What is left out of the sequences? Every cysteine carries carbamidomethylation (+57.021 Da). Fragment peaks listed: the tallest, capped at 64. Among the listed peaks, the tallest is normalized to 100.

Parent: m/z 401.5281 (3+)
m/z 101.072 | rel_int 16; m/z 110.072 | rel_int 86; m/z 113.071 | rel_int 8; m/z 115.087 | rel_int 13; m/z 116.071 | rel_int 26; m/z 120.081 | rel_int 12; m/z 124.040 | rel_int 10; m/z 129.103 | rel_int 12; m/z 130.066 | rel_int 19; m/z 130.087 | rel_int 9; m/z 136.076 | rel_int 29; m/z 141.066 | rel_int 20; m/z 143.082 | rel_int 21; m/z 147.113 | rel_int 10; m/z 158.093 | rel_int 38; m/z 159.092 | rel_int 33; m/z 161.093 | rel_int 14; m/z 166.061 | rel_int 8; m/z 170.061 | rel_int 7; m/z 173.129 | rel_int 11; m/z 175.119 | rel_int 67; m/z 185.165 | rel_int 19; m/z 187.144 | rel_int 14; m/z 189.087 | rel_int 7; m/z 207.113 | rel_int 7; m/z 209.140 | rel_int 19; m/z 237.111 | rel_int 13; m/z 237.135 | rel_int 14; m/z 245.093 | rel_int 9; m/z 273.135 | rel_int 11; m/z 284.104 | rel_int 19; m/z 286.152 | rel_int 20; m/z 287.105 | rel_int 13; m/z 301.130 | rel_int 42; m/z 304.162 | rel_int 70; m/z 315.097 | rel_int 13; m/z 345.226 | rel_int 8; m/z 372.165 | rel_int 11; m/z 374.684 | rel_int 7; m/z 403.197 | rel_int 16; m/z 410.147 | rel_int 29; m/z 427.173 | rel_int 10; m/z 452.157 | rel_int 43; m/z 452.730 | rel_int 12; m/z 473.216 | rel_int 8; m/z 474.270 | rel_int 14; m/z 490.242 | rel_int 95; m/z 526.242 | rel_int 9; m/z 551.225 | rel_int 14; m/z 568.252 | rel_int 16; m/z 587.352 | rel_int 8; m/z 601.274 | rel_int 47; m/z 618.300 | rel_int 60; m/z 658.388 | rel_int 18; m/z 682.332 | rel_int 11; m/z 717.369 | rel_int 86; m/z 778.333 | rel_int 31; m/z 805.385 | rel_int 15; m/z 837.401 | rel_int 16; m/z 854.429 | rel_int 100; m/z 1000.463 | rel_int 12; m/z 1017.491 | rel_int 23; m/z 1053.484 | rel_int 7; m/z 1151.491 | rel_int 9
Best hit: NAYHVQWER - confident
Theoretical neutral mass: 1201.5629 Da
Share of listed intensity explained: 62%
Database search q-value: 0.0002
Protein match: Ribosomal protein L37 (Tb09.211.0865, Q386L1)
Residues: 25-33
Organism: Trypanosoma brucei
Stretches of unproven order: N1-A2
Identified fragments:
101.072,imm Q
110.072,imm H
136.076,imm Y
158.093,a2
159.092,imm W
175.119,y1
209.140,HV-CO internal
237.111,y3-NH3++
237.135,HV internal
273.135,YH-CO internal
286.152,y2-H2O
301.130,YH internal
304.162,y2
372.165,AYH internal
473.216,y3-NH3
490.242,y3
568.252,b5-NH3
601.274,y4-NH3
618.300,y4
717.369,y5
837.401,y6-NH3
854.429,y6
1000.463,y7-NH3
1017.491,y7

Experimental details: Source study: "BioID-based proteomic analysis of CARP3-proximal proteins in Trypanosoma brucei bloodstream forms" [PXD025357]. Derived from Trypanosoma brucei. Sample details: material: cells; time: bloodstream form. The protease used was trypsin. Acquisition instrument: Q Exactive. Multiply charged fragments may be listed at their singly charged m/z, since the data were charge-deconvoluted.